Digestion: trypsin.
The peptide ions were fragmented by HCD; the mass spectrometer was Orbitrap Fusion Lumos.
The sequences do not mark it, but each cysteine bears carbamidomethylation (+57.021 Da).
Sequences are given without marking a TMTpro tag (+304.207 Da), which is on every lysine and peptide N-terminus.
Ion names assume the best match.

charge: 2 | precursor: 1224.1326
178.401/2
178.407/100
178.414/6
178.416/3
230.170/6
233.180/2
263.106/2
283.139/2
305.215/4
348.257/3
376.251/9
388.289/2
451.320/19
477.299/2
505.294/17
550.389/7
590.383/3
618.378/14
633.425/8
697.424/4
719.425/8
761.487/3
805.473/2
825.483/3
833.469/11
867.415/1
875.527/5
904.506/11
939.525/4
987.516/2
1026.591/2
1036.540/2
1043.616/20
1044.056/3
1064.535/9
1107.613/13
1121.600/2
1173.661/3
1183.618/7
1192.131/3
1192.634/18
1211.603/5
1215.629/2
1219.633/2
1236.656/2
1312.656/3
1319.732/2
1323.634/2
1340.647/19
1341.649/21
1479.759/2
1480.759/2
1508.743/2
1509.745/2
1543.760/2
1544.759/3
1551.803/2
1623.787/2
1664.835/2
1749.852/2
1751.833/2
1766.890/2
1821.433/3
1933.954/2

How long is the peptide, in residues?
16 amino acid residues.

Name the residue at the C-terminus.
The residue is lysine (K).

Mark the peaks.
283.139 (internal PAN) | 305.215 (whole tag) | 348.257 (a1) | 376.251 (b1) | 451.320 (y1) | 477.299 (a2) | 505.294 (b2) | 550.389 (y2) | 590.383 (a3) | 618.378 (b3) | 633.425 (y3-CH4SO) | 697.424 (y3) | 719.425 (b4) | 761.487 (y4-CH4SO) | 805.473 (a5) | 825.483 (y4) | 833.469 (b5) | 875.527 (y5-CH4SO) | 904.506 (b6) | 939.525 (y5) | 1036.540 (a7) | 1043.616 (y7-CH4SO) | 1064.535 (b7) | 1107.613 (y7) | 1183.618 (a8) | 1192.131 (precursor-CH4SO(2+)) | 1211.603 (b8) | 1215.629 (precursor-NH3(2+)) | 1219.633 (y8-NH3) | 1236.656 (y8) | 1312.656 (a9) | 1319.732 (y9-CH4SO) | 1340.647 (b9) | 1341.649 (b9 iso1) | 1479.759 (y10-CH4SO) | 1480.759 (y10-CH4SO iso1) | 1508.743 (b11) | 1509.745 (b11 iso1) | 1543.760 (y10) | 1544.759 (y10 iso1) | 1664.835 (y12-CH4SO)

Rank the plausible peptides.
- AEITNACFEPANQM(ox)VK (99%)

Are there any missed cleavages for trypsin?
Zero missed sites.